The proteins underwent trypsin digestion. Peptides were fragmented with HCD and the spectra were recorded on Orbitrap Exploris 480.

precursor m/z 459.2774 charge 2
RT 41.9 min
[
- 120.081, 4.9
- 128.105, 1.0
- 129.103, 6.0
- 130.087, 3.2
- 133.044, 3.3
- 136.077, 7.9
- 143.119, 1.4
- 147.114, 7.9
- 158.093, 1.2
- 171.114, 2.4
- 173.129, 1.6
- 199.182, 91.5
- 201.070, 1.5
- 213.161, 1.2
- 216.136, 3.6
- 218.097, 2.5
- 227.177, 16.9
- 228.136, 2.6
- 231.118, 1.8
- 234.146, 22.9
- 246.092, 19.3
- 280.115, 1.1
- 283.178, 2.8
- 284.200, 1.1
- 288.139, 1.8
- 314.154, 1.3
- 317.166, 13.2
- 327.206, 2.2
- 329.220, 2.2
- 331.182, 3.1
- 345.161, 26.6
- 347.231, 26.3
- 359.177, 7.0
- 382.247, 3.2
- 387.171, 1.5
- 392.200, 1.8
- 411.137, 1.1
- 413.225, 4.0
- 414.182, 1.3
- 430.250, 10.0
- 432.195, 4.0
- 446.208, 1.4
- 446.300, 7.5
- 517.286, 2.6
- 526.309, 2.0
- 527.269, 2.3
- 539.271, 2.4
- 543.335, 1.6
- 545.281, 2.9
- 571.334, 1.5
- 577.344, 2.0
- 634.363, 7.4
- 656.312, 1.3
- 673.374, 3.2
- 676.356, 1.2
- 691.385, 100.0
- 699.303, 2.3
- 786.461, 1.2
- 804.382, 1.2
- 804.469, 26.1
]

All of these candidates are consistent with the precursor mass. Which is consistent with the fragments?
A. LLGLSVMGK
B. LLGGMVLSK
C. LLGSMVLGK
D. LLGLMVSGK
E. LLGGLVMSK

It's B: LLGGMVLSK. Matching b and y ions: 6 for A, 11 for B, 6 for C, 6 for D and 8 for E.

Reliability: very high
Peak labels: 691.385 -> y7; 199.182 -> a2; 345.161 -> internal GGMV; 347.231 -> y3; 804.469 -> y8; 234.146 -> y2; 246.092 -> internal GGM; 227.177 -> b2; 147.114 -> y1; 446.300 -> y4; 634.363 -> y6; 359.177 -> internal LGGM; 129.103 -> y1-H2O; 216.136 -> y2-H2O; 130.087 -> y1-NH3; 673.374 -> y7-H2O; 228.136 -> internal LGG; 171.114 -> internal LG; 329.220 -> y3-H2O; 577.344 -> y5; 288.139 -> internal GMV; 231.118 -> internal MV; 543.335 -> a6; 571.334 -> b6; 143.119 -> internal LG-CO; 213.161 -> internal VL; 786.461 -> y8-H2O; 284.200 -> b3